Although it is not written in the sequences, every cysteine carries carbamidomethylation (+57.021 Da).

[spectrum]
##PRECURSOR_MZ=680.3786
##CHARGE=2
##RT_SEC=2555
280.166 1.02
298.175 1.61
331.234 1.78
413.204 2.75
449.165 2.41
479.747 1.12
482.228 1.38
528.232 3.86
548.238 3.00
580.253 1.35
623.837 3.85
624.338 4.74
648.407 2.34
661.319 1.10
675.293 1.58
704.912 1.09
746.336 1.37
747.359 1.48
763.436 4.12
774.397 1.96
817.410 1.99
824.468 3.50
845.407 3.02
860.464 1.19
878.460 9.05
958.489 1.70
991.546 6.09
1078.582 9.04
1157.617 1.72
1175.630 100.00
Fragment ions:
ion	m/z
int. PSL-H2O	280.166
int. PSL	298.175
y3	331.234
int. PSLD	413.204
int. DDFA	449.165
int. PSLDD	528.232
y12^2	623.837
y12^2+i	624.338
y6	648.407
y7	763.436
y8	878.460
y9	991.546
y10	1078.582
y11-H2O	1157.617
y11	1175.630
First choice: LAPSLDDFAVLAK
Probability correct: 0.99
Theoretical neutral mass: 1358.7446 Da
Precursor mass error: -1.4 ppm
Matched intensity: 85%
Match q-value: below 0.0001
Protein match: Acetylglutamate kinase (CCNA_03597, A0A0H3CCM0)
Precursor neutral mass: 1358.743 Da

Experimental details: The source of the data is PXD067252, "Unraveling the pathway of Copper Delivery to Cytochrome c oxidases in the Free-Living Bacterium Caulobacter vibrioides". Origin (species): Caulobacter vibrioides NA1000. The peptides result from digestion with trypsin. Acquired on timsTOF Pro.